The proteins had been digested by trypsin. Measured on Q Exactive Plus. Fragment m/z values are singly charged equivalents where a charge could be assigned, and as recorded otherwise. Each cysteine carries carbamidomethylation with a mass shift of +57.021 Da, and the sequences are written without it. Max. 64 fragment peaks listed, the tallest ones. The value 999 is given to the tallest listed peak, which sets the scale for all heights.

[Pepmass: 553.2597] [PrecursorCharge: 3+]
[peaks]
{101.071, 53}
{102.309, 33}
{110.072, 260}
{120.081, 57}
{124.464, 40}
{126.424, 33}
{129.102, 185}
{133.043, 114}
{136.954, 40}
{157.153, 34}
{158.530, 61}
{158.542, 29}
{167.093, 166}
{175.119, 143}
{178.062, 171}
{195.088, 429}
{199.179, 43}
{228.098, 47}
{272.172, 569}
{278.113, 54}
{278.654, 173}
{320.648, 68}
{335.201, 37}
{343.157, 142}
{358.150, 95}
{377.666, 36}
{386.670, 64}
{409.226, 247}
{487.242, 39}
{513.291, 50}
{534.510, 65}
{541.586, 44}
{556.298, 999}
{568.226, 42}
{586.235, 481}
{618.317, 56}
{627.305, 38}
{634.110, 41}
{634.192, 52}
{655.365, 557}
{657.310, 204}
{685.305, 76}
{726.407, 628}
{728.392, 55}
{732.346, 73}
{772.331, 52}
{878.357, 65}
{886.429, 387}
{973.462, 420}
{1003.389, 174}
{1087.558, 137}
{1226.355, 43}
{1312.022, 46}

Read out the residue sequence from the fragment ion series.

Precursor at m/z 553.2597 and 3+, hence neutral mass 1656.757 Da.

Series: y; read from: C-terminus; start: water plus a proton (19.018):
y1 175.119: +156.101 = R
y2 272.172: +97.053 = P
y3 409.226: +137.054 = H
y4 556.298: +147.072 = F
y5 655.365: +99.067 = V
y6 726.407: +71.042 = A
y7 886.429: +160.022 = C(+57.02)
y8 973.462: +87.033 = S
The last y ion falls 684.30 short of MH+, which corresponds to residues not identified by this step

Reading the b ions from the N-terminus, with a proton (1.007) as the start:
b2 195.088: +194.081 = a mass that would fit G + H
b3 358.150: +163.062 = Y
b5 586.235: +228.085 = a mass that would fit M + P, or N + N
b6 685.305: +99.070 = V
b7 772.331: +87.026 = S
b9 1003.389: +231.058 = a mass that would fit A + C(+57.02)

From these steps alone: [194.081 Da]Y[228.085 Da]VSCAVFHPR.

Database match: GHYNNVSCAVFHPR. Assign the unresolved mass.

GH weighs 194.080, for the gap of 194.081.
NN weighs 228.086, for the gap of 228.085.
Peptide mass: 1656.758 Da (calculated).

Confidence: 99%
Annotation:
| m/z | ion |
|---|---|
| 110.07 | imm. H |
| 120.08 | imm. F |
| 133.04 | imm. C(cam) |
| 167.09 | a(2) |
| 175.12 | y(1) |
| 195.09 | b(2) |
| 272.17 | y(2) |
| 278.11 | internal-YN |
| 278.65 | y(4)++ |
| 343.16 | b(6)++ |
| 358.15 | b(3) |
| 377.67 | b(7)-H2O++ |
| 386.67 | b(7)++ |
| 409.23 | y(3) |
| 487.24 | y(8)++ |
| 556.30 | y(4) |
| 568.23 | b(5)-H2O |
| 586.24 | b(5) |
| 655.37 | y(5) |
| 657.31 | a(6) |
| 685.31 | b(6) |
| 726.41 | y(6) |
| 732.35 | y(12)++ |
| 772.33 | b(7) |
| 886.43 | y(7) |
| 973.46 | y(8) |
| 1003.39 | b(9) |